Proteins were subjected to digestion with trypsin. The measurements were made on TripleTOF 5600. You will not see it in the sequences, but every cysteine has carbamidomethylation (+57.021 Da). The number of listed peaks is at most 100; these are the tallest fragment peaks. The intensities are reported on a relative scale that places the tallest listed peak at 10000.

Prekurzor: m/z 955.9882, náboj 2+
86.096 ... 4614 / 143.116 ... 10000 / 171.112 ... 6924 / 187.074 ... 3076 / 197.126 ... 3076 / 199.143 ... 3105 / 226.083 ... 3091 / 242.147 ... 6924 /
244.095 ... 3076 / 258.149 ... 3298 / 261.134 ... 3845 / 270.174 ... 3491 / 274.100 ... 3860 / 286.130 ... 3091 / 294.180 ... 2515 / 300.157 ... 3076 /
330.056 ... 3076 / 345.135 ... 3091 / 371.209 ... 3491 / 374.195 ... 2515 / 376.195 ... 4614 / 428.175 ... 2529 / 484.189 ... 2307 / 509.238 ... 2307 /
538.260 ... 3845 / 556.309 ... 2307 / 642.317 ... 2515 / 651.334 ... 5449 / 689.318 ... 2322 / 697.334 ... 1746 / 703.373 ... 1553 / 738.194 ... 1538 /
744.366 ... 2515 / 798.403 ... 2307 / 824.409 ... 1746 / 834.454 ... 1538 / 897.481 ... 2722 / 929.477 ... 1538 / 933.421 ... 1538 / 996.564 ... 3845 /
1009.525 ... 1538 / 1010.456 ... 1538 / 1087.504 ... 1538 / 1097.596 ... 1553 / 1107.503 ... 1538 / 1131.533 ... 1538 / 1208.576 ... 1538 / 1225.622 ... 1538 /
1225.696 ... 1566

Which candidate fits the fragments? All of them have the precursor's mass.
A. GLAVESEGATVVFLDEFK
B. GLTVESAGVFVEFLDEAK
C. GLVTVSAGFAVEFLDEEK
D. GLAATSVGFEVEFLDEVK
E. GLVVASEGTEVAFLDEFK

The answer is A, GLAVESEGATVVFLDEFK. The matched b and y ions number 9 for A, 1 for B, 2 for C, 2 for D and 5 for E.

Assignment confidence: high, 99%
Annotated peaks: Imm-L/I at 86.096, a2 at 143.116, b2 at 171.112, b3 at 242.147, y2 at 294.180, int(AVE) at 300.157, y4 at 538.260, y5 at 651.334, y6 at 798.403, y7 at 897.481, y9 at 1097.596, y11 at 1225.622